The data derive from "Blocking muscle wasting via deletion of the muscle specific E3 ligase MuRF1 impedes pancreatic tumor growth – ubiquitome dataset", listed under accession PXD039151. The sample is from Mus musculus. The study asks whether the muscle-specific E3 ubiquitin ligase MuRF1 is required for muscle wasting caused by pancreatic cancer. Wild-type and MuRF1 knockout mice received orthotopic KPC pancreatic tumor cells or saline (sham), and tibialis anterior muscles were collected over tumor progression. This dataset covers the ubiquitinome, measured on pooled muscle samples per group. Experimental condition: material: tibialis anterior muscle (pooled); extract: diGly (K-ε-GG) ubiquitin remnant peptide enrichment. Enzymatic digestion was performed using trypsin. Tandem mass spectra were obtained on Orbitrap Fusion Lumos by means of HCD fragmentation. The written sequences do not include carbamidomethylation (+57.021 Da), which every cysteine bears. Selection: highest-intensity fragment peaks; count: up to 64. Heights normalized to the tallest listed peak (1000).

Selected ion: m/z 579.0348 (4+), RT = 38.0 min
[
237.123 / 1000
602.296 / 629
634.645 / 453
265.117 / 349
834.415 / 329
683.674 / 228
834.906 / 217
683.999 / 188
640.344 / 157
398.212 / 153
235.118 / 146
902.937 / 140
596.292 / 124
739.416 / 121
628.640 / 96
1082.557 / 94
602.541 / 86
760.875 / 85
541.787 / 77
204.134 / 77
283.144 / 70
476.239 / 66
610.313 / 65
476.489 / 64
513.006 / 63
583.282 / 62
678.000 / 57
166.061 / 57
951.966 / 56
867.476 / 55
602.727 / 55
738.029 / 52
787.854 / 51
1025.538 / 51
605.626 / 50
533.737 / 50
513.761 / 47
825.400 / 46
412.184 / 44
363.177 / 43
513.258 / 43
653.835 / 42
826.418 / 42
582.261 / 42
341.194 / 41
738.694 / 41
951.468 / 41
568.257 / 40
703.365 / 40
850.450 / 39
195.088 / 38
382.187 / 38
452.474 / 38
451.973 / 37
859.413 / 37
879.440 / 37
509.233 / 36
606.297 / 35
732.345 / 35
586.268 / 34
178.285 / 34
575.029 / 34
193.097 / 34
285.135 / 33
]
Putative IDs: {"TYFPHFDVSHGSAQVK[GG]GHGK": "firm, 99%"}
Molecular formula: C104H149N31O30 | Precursor error: +0.6 ppm | Intensity explained: 75% | Backbone bonds with an ion: 17 of 19 | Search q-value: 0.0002 | Precursor neutral mass: 2312.110 Da | Residues whose order the peaks leave open: S12-A13, G19-K20
Interpreted peaks: 237.123 a(2), 602.296 y(16) 3+, 634.645 y(17) 3+, 265.117 b(2), 834.415 y(15) 2+, 683.674 y(18) 3+, 640.344 y(5), 398.212 y(4), 235.118 int. PH, 902.937 y(16) 2+, 739.416 y(6), 1082.557 y(10), 760.875 y(14) 2+, 541.787 y(10) 2+, 204.134 y(2), 476.239 y(17) 4+, 610.313 y(11) 2+, 476.489 y(17) 4+ 13C, 513.006 y(18) 4+, 951.966 y(17) 2+ 13C, 867.476 y(7), 738.029 y(19) 3+, 787.854 b(14) 2+, 1025.538 y(9), 825.400 y(15)-H2O 2+, 412.184 b(3), 513.258 y(18) 4+ 13C, 653.835 y(12) 2+, 341.194 y(3), 951.468 y(17) 2+, 703.365 y(13) 2+, 850.450 y(7)-NH3, 195.088 int. HG, 382.187 int. FPH, 509.233 b(4), 285.135 int. HF